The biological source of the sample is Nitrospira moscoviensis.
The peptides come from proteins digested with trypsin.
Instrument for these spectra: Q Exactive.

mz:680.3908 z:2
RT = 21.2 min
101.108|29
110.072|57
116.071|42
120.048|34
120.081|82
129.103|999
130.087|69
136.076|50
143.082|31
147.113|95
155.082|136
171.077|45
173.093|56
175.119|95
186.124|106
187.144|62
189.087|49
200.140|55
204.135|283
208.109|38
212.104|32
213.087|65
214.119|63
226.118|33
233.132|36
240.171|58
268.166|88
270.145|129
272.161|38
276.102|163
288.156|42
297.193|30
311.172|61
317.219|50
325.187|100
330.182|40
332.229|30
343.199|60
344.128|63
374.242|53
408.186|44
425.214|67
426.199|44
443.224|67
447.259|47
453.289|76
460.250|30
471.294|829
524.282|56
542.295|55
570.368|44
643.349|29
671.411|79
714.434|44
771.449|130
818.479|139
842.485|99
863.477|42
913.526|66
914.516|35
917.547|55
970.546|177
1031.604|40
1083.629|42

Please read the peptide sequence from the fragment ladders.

Precursor (2+) at m/z 680.3908: neutral mass 1358.767 Da.

With water plus a proton (19.018) as the starting point, the y ladder from the C-terminus reads:
y1 147.113: +128.095 = K
y2 204.135: +57.022 = G
y3 317.219: +113.084 = L/I
y4 374.242: +57.023 = G
y5 471.294: +97.052 = P
y6 570.368: +99.074 = V
y7 671.411: +101.043 = T
y8 818.479: +147.068 = F
y9 917.547: +99.068 = V
Final y -> MH+: 442.23 = an unassigned stretch

The b-ion series, read from the N-terminus, with a start of 1.007 (one proton):
b 443.224: +442.217 = an unassigned stretch
b 542.295: +99.071 = V

These steps get as far as (442.217 Da)VFTVPGLGK, leaving the gaps open. Any L could be I.

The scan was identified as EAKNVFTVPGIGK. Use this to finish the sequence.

442.217 = EAKN (calculated 442.218)
Calculated mass 1358.756 Da; observed 1358.767 Da.

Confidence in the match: good
Matched peaks:
* 129.103 = y1-H2O
* 471.294 = y5
* 204.135 = y2
* 818.479 = y8
* 186.124 = y2-H2O
* 325.187 = int. PGIG
* 147.113 = y1
* 268.166 = int. PGI
* 120.081 = imm(F)
* 671.411 = y7
* 130.087 = y1-NH3
* 425.214 = b4-H2O
* 443.224 = b4
* 311.172 = b3-H2O
* 524.282 = b5-H2O
* 173.093 = a2
* 542.295 = b5
* 917.547 = y9
* 374.242 = y4
* 317.219 = y3
* 447.259 = int. VFTV
* 426.199 = b4-NH3
* 570.368 = y6
* 101.108 = imm(K)
Probable second peptide in the scan: GAM(ox)IGAAGGAAGGLLR (2+), giving y1 175.119, b3 276.102, y9 771.449, y10 842.485, y11 913.526, y12 970.546, y13 1083.629